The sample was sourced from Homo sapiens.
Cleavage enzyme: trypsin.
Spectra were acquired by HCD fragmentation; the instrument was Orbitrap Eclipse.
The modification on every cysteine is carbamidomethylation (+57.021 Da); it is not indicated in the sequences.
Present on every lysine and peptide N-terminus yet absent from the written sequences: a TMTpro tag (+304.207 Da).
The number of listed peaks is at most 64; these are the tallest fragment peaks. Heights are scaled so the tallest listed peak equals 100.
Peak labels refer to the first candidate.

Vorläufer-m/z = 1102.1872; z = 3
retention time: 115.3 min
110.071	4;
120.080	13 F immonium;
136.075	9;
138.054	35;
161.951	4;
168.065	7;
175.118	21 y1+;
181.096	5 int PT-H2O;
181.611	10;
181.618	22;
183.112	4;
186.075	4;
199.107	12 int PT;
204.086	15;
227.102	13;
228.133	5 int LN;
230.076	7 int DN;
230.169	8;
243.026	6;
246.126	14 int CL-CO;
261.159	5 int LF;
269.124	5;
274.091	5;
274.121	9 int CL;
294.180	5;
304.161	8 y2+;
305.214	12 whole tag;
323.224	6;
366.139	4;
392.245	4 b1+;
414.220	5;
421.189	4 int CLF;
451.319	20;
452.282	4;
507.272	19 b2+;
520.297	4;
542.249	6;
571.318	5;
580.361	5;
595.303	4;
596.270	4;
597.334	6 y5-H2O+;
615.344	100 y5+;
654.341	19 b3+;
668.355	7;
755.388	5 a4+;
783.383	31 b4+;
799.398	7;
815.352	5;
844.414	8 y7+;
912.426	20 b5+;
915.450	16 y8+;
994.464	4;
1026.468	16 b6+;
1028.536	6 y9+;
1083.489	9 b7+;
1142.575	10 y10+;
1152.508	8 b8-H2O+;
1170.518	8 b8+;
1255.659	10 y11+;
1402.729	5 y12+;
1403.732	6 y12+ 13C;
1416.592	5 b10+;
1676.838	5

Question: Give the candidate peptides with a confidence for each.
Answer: SDFEENGSMDNVCLFLNLANDPTIER (confidence 0.99)

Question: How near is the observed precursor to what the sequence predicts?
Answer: With a calculated m/z of 1102.1856, the error comes to +1.5 ppm.

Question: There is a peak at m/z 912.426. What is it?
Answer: The peak at m/z 912.426 is the ion b5+, which here means the first 5 residues (SDFEE), charge 1+.

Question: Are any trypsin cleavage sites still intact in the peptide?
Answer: It has none.